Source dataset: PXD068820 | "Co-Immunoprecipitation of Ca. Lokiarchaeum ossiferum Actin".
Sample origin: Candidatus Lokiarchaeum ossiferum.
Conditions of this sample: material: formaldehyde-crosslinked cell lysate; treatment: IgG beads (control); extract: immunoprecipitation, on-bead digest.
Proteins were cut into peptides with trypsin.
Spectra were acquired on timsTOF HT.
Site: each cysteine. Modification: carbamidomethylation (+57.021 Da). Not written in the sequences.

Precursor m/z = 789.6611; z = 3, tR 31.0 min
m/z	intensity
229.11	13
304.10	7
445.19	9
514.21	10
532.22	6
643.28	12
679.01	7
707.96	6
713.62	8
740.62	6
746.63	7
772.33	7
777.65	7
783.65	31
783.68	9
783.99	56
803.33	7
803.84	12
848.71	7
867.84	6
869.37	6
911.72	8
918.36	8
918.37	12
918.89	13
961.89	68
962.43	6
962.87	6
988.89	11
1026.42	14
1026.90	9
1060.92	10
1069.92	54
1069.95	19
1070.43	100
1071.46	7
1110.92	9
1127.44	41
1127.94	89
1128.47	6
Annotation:
- 229.11: b2
- 445.19: b4
- 514.21: b5-H2O
- 532.22: b5
- 643.28: b12(2+)
- 713.62: y19(3+)
- 783.65: parent-H2O(3+)
- 783.99: parent-NH3(3+)
- 803.33: y14(2+)
- 803.84: y14(2+) 13C
- 867.84: y15(2+)
- 918.37: y16(2+)
- 961.89: y17(2+)
- 962.43: b9
- 1026.42: y18(2+)
- 1060.92: y19-H2O(2+)
- 1069.92: y19(2+)
- 1070.43: y19(2+) 13C
- 1110.92: b20(2+)
- 1127.44: y20(2+)
- 1127.94: y20(2+) 13C
Call: IDSESTESIHADDEGMQEMDK
Assignment confidence: 0.99
Modifications: none | Elemental formula: C93H147N25O43S2 | Calculated mass: 2365.9526 Da | Precursor mass error: +3.7 ppm | Bond coverage: 10 of 20 | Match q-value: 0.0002 | Observed mass: 2365.961 Da | Stretches of unproven order: S8-I9, H10-D12, D13-D20